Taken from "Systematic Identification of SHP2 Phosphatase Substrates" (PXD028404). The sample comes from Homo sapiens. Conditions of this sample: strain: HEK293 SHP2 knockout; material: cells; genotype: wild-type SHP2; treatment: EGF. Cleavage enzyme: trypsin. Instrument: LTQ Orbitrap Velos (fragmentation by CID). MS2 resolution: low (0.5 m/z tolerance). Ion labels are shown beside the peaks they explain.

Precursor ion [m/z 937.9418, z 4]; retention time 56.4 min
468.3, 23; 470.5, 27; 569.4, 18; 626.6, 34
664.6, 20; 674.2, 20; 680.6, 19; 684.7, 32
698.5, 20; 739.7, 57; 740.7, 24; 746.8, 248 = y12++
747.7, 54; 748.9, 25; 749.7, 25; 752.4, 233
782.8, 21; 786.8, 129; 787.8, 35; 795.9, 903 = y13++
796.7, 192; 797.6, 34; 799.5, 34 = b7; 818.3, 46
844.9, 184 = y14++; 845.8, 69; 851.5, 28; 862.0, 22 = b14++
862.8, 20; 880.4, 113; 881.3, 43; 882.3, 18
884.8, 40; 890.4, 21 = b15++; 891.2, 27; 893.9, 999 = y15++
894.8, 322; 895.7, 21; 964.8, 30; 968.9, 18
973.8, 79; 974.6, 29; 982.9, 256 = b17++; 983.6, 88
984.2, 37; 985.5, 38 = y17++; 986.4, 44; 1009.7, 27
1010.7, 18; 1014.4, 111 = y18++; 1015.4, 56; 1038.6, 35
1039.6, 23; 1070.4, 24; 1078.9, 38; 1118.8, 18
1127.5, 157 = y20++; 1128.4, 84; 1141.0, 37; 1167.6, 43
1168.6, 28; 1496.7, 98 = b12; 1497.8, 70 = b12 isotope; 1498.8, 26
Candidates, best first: {"LTDPKEDPIY[Phospho]DEPEGLAPVPPQGLY[Phospho]DLPREPK": 0.90}
PTMs: phosphorylation on Y10 and phosphorylation on Y25
Theoretical neutral mass: 3747.7362 Da
Protein match: Docking protein 1 (DOK1, Q99704)
Taxon: Homo sapiens